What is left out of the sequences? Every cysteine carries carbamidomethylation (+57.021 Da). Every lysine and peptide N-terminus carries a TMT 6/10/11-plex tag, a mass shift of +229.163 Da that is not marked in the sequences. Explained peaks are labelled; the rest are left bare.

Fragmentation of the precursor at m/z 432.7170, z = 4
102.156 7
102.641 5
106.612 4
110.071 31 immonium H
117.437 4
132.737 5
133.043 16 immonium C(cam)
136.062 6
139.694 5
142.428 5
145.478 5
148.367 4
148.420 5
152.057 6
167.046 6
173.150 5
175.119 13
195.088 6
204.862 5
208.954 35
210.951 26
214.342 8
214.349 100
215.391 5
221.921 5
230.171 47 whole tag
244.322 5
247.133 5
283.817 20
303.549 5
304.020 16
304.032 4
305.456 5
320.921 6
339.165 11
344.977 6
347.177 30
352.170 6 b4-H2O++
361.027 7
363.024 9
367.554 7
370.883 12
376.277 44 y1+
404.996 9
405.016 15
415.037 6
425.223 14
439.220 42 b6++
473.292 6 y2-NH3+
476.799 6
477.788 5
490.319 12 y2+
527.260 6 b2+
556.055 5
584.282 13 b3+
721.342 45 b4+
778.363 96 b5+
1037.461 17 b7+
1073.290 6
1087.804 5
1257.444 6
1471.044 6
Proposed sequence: CHGHGVCNSNK
Chance of being right: 99%
Chemical formula: C64[13C]8H116N22[15N]2O21S2
Monoisotopic mass: 1726.8397 Da
Error: -0.5 ppm
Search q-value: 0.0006
Taxon: Homo sapiens
Order not fixed by the main ion series: C1-H2, N8-S9

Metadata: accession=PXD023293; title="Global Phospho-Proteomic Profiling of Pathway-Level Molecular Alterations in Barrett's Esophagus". Material from Homo sapiens was analysed. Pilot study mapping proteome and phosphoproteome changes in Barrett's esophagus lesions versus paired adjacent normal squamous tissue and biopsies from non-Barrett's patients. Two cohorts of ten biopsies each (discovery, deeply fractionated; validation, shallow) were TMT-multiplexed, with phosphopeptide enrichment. The sample: material: esophageal biopsy; multiplexed: Barrett's esophagus, paired adjacent normal and non-Barrett's control biopsies. The digest was prepared with trypsin. The spectra were recorded on Q Exactive HF-X. Where isotope peaks gave a fragment's charge, it was converted to its singly charged m/z.